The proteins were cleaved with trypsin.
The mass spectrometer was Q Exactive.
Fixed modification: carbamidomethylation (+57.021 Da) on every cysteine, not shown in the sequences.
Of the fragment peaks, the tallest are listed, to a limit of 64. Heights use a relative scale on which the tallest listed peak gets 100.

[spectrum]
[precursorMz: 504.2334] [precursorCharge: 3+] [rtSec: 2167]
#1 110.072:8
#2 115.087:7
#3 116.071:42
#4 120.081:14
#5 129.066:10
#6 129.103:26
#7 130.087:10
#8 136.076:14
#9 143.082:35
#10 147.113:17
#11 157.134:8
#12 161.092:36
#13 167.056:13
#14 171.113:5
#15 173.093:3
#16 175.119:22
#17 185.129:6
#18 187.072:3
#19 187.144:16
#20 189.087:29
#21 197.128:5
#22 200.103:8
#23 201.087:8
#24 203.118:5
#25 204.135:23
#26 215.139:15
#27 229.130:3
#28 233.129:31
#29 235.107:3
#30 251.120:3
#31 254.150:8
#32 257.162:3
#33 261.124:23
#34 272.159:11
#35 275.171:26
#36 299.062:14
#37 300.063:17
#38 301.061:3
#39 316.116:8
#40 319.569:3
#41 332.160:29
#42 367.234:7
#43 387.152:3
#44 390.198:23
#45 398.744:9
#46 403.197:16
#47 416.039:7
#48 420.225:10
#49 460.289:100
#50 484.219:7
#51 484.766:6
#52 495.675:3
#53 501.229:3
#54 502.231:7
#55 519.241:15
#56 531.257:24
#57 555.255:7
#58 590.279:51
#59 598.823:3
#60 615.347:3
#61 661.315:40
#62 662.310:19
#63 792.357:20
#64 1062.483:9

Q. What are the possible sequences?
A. STPYAAQMAAEDAGK (99%)

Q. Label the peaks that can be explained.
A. 129.103 -> y1-H2O | 130.087 -> y1-NH3 | 136.076 -> Y immonium | 147.113 -> y1 | 161.092 -> a2 | 189.087 -> b2 | 204.135 -> y2 | 251.120 -> y5-H2O 2+ | 257.162 -> y3-H2O | 275.171 -> y3 | 316.116 -> int. AED | 332.160 -> int. PYA | 387.152 -> int. AAED | 390.198 -> y4 | 403.197 -> int. PYAA | 501.229 -> y5-H2O | 502.231 -> b5-H2O | 519.241 -> y5 | 531.257 -> int. PYAAQ | 590.279 -> y6 | 661.315 -> y7 | 792.357 -> y8 | 1062.483 -> y11

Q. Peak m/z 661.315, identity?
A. mz=661.315; ion=y7; description=the last 7 residues (AAEDAGK), charge 1+